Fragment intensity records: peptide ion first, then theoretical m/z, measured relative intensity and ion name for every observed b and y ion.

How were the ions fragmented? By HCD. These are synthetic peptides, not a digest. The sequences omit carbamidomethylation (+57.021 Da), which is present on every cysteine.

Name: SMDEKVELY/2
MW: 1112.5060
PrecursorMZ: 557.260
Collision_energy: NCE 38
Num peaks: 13
182.081 999 y1
219.080 320 b2
295.165 200 y2
334.107 270 b3
463.149 190 b4
523.276 10 y4
591.244 90 b5
651.371 100 y5
690.313 270 b6
780.414 40 y6
819.355 310 b7
895.441 100 y7
932.439 20 b8

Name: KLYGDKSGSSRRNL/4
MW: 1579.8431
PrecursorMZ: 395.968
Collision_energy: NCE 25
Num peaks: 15
132.102 50 y1
242.186 30 b2
292.826 80 y8³⁺
335.525 170 y9³⁺
366.709 20 y6²⁺
392.874 40 y11³⁺
395.220 230 y7²⁺
396.716 380 b7²⁺
438.736 899 y8²⁺
447.229 679 y12³⁺
484.923 999 y13³⁺
502.783 50 y9²⁺
577.298 100 b5
588.808 180 y11²⁺
670.339 100 y12²⁺

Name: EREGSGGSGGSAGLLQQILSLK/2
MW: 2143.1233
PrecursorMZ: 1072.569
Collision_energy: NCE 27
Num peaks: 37
147.113 140 y1
260.197 240 y2
347.229 599 y3
415.194 70 b3
460.313 549 y4
545.231 50 b13²⁺
559.247 50 b5
573.397 270 y5
601.773 110 b14²⁺
658.315 110 b15²⁺
673.290 40 b7
701.456 170 y6
722.345 260 b16²⁺
760.322 50 b8
786.374 999 b17²⁺
817.344 40 b9
829.514 170 y7
842.916 739 b18²⁺
899.458 200 b19²⁺
942.598 150 y8
942.974 240 b20²⁺
961.397 80 b11
999.516 140 b21²⁺
1008.048 420 y21²⁺
1032.434 230 b12
1089.456 70 b13
1112.704 140 y10
1183.741 80 y11
1202.540 360 b14
1315.624 480 b15
1443.682 400 b16
1571.741 250 b17
1585.891 50 y17
1684.825 470 b18
1797.909 430 b19
1884.941 100 b20
1998.025 80 b21

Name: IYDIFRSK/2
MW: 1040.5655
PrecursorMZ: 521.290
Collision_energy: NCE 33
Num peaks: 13
147.113 70 y1
234.145 30 y2
277.155 90 b2
325.703 30 y5²⁺
383.216 30 y6²⁺
390.246 40 y3
392.182 140 b3
464.748 180 y7²⁺
537.314 230 y4
650.398 320 y5
765.425 999 y6
808.435 10 b6
928.489 480 y7

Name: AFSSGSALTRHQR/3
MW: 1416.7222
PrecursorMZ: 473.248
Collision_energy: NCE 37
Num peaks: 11
175.119 190 y1
219.113 110 b2
303.178 40 y2
349.196 10 y5²⁺
405.738 20 y6²⁺
440.236 90 y3
484.773 40 y8²⁺
513.284 160 y9²⁺
556.800 230 y10²⁺
600.316 999 y11²⁺
673.850 50 y12²⁺

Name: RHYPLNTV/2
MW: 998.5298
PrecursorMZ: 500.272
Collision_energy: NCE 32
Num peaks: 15
110.071 20 imm H
118.086 80 y1
219.134 310 y2
277.645 240 b4²⁺
294.167 280 b2
333.177 40 y3
334.187 260 b5²⁺
391.209 440 b6²⁺
441.733 80 b7²⁺
457.231 999 b3
543.314 80 y5
554.283 50 b4
667.367 579 b5
781.410 619 b6
882.458 70 b7

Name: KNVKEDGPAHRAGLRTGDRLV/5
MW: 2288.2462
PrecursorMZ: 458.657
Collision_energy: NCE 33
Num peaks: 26
118.086 100 y1
231.170 10 y2
243.145 20 b2
280.164 20 y5²⁺
300.179 20 b5²⁺
342.214 80 b3
357.693 30 b6²⁺
387.271 40 y3
405.242 30 y11³⁺
408.738 20 y7²⁺
435.234 10 b12³⁺
450.929 50 y12³⁺
470.309 20 b4
474.608 150 y13³⁺
493.791 20 y9²⁺
502.298 20 y4
506.959 240 y14³⁺
525.966 999 y15³⁺
529.309 70 y10²⁺
559.320 60 y5
564.308 410 y16³⁺
599.351 20 b5
607.322 400 y17³⁺
650.021 320 y18³⁺
660.367 30 y6
687.035 10 b19³⁺

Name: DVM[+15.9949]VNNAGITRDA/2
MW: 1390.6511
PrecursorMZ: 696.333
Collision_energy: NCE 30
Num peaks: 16
205.082 20 y2
215.103 260 b2
361.183 110 y3
362.138 999 b3
461.206 110 b4
462.231 460 y4
575.315 90 y5
589.285 130 y11²⁺
632.336 659 y6
689.292 30 b6
703.373 380 y7
760.329 90 b7
817.416 380 y8
931.459 939 y9
1030.528 559 y10
1177.563 120 y11

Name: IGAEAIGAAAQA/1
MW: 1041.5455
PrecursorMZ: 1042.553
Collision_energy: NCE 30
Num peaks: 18
171.113 30 b2
218.114 190 y2
242.150 170 b3
289.151 80 y3
360.188 30 y4
371.193 190 b4
442.230 999 b5
488.246 70 y6
555.314 210 b6
601.330 120 y7
612.335 110 b7
672.367 30 y8
683.372 260 b8
754.409 290 b9
801.410 20 y9
825.446 150 b10
872.447 40 y10
953.505 40 b11

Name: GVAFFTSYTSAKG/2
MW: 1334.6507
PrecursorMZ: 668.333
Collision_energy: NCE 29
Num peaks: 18
157.097 619 b2
204.134 130 y2
228.134 879 b3
275.171 60 y3
362.203 150 y4
375.203 170 b4
463.251 170 y5
481.235 50 y9²⁺
522.271 40 b5
554.769 30 y10²⁺
590.288 20 y11²⁺
623.319 20 b6
626.314 140 y6
713.346 360 y7
814.394 799 y8
961.463 999 y9
1108.531 440 y10
1179.568 360 y11

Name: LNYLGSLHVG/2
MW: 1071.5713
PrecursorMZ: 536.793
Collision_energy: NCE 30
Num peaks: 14
175.108 20 y2
228.134 999 b2
312.167 350 y3
391.198 410 b3
423.229 30 y8²⁺
425.251 60 y4
449.743 10 b8²⁺
504.282 10 b4
512.283 80 y5
569.304 779 y6
648.335 10 b6
682.388 400 y7
845.452 480 y8
959.495 140 y9